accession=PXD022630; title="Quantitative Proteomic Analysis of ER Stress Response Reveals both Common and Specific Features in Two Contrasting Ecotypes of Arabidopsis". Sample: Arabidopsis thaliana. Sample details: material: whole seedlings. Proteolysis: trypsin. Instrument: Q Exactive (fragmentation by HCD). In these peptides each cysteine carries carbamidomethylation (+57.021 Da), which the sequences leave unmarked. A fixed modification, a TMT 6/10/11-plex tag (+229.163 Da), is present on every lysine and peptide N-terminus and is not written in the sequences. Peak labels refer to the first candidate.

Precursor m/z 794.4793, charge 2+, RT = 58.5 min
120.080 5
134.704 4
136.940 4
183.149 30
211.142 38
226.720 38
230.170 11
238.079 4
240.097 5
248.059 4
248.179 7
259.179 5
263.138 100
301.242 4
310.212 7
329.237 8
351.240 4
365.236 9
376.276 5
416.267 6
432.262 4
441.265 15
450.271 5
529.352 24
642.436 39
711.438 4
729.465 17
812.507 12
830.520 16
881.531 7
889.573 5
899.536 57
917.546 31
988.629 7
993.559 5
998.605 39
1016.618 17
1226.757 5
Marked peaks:
y2: 263.138
b1: 329.237
b2: 416.267
b3: 529.352
b4: 642.436
b5: 729.465
b6: 830.520
b7: 917.546
b8: 1016.618
b10: 1226.757
b6-18: 812.507
b7-18: 899.536
b8-18: 998.605
a1: 301.242
a8: 988.629
PL-28 internal: 183.149
PL internal: 211.142
VPL internal: 310.212
imm F: 120.080
intact tag: 230.170
Sequences that fit:
1. VSLLSTSVPLVPF (0.99)
Mods: only the fixed ones; Theoretical neutral mass: 1586.9486 Da; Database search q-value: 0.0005; Cleavage: one end was not made by the enzyme